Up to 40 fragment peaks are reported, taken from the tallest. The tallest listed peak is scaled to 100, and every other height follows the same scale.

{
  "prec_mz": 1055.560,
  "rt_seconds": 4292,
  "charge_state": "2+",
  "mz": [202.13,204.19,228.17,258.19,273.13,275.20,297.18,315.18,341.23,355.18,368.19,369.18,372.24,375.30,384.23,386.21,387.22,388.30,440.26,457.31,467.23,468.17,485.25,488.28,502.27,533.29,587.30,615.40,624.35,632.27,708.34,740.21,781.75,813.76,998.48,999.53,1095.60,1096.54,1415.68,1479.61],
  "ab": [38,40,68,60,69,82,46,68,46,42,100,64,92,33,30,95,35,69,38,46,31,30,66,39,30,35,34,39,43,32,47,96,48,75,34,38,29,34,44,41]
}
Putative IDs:
1) LNSAVFPSAQGGPLM[Oxidation]HVIAGK (prob. 99%)
Molecular formula: C94H152N26O27S
Monoisotopic mass: 2109.1041 Da
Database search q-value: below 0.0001
Neutral mass: 2109.105 Da
Peak identities: y2 (204.19), b2 (228.17), y3 (275.20), b3-H2O (297.18), b3 (315.18), b4-H2O (368.19), b4 (386.21), b4 iso1 (387.22), y4 (388.30), a5 (457.31), b5-H2O (467.23), b5 (485.25), y6 (624.35), b6 (632.27), y15++ (740.21), y16++ (813.76), y11 (1095.60)

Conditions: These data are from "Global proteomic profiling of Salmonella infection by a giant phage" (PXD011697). The sample was obtained from Salmonella phage SPN3US. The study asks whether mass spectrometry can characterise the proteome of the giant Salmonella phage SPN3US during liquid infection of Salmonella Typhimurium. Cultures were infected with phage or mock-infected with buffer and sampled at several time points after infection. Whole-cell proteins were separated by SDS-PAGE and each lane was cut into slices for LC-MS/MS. Digestion: trypsin. Acquisition instrument: Orbitrap Fusion Lumos. MS2 resolution: low (0.5 m/z tolerance).